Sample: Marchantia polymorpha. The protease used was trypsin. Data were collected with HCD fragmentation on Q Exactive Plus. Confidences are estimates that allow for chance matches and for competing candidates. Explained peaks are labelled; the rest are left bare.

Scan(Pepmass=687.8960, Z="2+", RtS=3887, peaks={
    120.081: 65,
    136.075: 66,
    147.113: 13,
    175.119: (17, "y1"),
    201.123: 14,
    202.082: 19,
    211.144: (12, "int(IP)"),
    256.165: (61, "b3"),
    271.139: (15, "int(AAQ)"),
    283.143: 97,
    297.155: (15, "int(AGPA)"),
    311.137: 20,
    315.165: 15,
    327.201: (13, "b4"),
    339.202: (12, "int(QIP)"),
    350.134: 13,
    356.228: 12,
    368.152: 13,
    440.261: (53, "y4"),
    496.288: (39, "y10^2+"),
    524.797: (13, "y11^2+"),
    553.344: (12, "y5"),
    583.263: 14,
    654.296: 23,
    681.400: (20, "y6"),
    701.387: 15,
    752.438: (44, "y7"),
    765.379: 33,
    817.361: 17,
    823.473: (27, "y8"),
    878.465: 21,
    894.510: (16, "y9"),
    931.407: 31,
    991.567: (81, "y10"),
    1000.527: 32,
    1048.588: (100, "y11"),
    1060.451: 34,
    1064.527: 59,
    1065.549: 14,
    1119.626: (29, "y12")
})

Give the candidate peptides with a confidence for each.
AALAGPAAAQIPAPR [0.99]
Apparently also in the isolation window: NSLENYAYNMR (2+), giving b2 (202.082), b3 (315.165), y4 (583.263), y6 (817.361), y7 (931.407), y8 (1060.451)